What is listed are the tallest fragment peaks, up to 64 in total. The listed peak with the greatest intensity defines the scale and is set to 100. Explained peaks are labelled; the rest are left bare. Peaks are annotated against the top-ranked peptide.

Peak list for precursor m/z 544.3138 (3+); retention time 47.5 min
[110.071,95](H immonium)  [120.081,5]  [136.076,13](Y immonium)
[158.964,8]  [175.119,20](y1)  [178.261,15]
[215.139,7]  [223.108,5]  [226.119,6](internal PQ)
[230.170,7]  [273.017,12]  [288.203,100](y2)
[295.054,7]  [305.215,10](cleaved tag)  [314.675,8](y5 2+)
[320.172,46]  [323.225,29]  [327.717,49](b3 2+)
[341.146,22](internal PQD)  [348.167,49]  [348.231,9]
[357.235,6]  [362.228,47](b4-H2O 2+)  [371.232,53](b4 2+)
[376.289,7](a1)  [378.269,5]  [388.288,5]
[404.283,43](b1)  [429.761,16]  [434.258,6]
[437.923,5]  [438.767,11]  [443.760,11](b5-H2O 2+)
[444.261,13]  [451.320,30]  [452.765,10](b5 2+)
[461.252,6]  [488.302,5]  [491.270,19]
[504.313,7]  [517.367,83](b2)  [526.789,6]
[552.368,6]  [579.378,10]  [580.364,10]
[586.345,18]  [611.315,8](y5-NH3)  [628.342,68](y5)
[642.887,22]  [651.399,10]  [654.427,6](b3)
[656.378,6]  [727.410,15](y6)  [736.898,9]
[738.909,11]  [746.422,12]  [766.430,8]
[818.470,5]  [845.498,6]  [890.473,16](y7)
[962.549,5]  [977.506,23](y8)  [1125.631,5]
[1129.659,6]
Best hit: (+304.21)-VLHSYVPQDIR
Chance of being right: 99%
Modifications: a TMTpro tag on the N-terminus
Molecular formula: C68[13C]7H120N18[15N]2O20
Calculated monoisotopic mass: 1629.9163 Da
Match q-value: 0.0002
Source protein: 5-cytosine rRNA methyltransferase NSUN4 (Nsun4, Q9CZ57)
Protein positions: 213-223
Protein's organism: Mus musculus
Residues the ladder does not order: P7-D9

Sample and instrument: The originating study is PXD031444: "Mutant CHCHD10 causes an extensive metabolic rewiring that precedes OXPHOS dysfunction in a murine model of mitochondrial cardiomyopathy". The sample was sourced from Mus musculus. Proteins were subjected to digestion with trypsin. Fragmentation by HCD; spectra measured on Orbitrap Fusion Lumos.